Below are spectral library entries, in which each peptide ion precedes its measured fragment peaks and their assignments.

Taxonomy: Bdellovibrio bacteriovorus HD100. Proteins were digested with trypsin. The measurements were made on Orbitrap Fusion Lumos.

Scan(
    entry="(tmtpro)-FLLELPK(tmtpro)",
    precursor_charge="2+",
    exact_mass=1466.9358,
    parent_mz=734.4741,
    msms={217.369: 0.04, 226.814: 0.41, 226.830: 0.30, 230.170: 0.18, 305.213: (0.23, "tag ion"), 307.592: 0.04, 320.502: 0.04, 323.225: 0.11, 388.286: 0.08, 392.250: 0.04, 404.280: 0.04, 413.725: 0.04, 418.299: 0.12, 424.287: (0.10, "a1"), 451.318: (0.26, "y1"), 452.281: (0.41, "b1"), 477.086: 0.06, 531.382: 0.05, 537.371: (0.10, "a2"), 548.371: (1.00, "y2"), 565.365: (0.29, "b2"), 596.369: 0.05, 636.384: 0.06, 661.451: (0.21, "y3"), 677.397: 0.04, 678.448: (0.25, "b3"), 694.578: 0.05, 721.933: 0.07, 725.466: (0.05, "parent-18^2"), 745.438: 0.05, 747.328: 0.04, 772.494: (0.06, "y4-18"), 779.496: (0.05, "a4"), 790.494: (0.12, "y4"), 807.492: (0.63, "b4"), 818.500: 0.05, 862.505: 0.05, 903.582: (0.10, "y5"), 920.572: (0.42, "b5"), 1016.661: (0.08, "y6"), 1200.442: 0.04, 1249.717: 0.05, 1308.805: 0.08, 1309.808: 0.14, 1311.824: 0.17}
)
Estimated probability: 0.90
Alternatives: (tmtpro)-FLLEIPK(tmtpro) [0.05]